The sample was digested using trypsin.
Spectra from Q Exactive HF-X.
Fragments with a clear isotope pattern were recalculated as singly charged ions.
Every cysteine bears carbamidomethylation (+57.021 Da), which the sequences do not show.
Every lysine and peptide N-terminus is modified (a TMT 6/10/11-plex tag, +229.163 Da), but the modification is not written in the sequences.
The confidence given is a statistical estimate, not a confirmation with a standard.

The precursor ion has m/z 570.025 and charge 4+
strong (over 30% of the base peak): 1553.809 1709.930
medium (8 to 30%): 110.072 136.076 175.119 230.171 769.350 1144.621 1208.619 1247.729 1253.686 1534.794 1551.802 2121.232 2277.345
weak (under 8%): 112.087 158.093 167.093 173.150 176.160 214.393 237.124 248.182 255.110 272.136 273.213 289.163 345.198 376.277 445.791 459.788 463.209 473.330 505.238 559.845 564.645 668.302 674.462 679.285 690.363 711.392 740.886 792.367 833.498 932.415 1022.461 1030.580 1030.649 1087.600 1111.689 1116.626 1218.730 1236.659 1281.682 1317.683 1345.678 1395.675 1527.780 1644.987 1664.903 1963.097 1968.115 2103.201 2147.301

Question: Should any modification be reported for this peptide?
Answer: Yes, oxidation on M4.

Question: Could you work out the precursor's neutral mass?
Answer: Result 2276.071 Da; calc: (m/z − 1.00728) × 4.

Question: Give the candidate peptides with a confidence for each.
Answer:
* DKMM(+15.99)NGGHYTYSENR	highly likely
* DKM(+15.99)MNGGHYTYSENR	less likely
Localization is not certain.

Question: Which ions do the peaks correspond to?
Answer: 110.072 = imm(H), 1144.621 = b7-CH4SO, 230.171 = cleaved tag, 136.076 = imm(Y), 769.350 = y6, 175.119 = y1, 1208.619 = b7, 1087.600 = b6-CH4SO, 668.302 = y5, 1317.683 = a8, 932.415 = y7, 289.163 = y2, 272.136 = y2-NH3, 505.238 = y4, 1281.682 = b8-CH4SO, 833.498 = b3, 112.087 = imm(R-NH3), 674.462 = a2, 158.093 = y1-NH3, 1030.580 = b5-CH4SO, 1345.678 = b8, 345.198 = b1

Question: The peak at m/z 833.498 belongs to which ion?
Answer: The ion observed at m/z 833.498 is b3. It represents the first 3 residues (DKM), charge 1+.

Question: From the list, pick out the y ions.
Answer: y1, y2, y4, y5, y6 and y7.

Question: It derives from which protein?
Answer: Parkinson disease protein 7 (PARK7, Q99497), residues 131 to 145.